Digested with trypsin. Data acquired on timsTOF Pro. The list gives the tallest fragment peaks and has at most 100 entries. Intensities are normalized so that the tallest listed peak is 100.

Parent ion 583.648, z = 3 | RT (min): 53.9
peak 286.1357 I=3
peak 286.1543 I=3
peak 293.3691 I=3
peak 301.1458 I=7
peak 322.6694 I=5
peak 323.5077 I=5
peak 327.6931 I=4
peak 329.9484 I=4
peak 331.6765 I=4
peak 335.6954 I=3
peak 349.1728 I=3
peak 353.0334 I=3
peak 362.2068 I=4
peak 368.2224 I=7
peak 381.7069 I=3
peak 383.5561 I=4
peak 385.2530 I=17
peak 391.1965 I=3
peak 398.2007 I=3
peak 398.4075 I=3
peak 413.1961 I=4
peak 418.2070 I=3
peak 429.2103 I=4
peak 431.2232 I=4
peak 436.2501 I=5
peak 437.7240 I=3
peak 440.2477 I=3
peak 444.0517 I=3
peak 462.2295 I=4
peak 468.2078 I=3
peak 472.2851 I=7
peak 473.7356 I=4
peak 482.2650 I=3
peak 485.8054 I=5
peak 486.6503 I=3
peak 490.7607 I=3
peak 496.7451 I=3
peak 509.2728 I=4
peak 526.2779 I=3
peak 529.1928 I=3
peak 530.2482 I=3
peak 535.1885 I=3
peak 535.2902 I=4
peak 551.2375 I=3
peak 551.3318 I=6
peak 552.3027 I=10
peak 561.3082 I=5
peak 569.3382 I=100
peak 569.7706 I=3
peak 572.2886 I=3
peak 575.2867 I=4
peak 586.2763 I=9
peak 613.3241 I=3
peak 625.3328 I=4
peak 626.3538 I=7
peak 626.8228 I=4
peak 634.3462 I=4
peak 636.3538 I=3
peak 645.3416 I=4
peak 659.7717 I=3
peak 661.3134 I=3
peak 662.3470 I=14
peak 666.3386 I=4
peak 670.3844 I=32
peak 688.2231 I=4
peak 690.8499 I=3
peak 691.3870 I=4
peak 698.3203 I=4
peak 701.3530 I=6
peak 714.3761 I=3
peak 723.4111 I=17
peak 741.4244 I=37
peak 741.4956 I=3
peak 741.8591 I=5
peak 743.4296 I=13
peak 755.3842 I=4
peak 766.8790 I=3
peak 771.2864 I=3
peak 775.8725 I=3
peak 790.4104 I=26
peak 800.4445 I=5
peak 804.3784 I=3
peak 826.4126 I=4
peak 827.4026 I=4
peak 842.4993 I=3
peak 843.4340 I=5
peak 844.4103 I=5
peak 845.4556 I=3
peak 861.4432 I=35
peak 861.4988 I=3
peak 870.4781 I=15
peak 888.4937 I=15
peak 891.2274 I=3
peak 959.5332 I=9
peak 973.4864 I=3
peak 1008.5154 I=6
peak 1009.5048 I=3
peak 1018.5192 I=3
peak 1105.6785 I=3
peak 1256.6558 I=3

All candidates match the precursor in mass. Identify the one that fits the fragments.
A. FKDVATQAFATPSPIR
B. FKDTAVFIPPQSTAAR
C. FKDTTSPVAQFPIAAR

Final answer: A, FKDVATQAFATPSPIR.

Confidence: 99%
Fragment ions: 322.6694 = b_6-H2O 2+, 331.6765 = b_6 2+, 335.6954 = y_6 2+, 362.2068 = y_7-H2O 2+, 368.2224 = y_3-NH3, 385.2530 = y_3, 391.1965 = b_3, 418.2070 = internal-QAFA, 431.2232 = b_8 2+, 472.2851 = y_4, 535.2902 = y_10-H2O 2+, 551.3318 = y_5-H2O, 561.3082 = b_5, 569.3382 = y_5, 662.3470 = b_6, 670.3844 = y_6, 723.4111 = y_7-H2O, 741.4244 = y_7, 790.4104 = b_7, 843.4340 = b_8-H2O, 844.4103 = b_8-NH3, 861.4432 = b_8, 870.4781 = y_8-H2O, 888.4937 = y_8, 959.5332 = y_9, 1008.5154 = b_9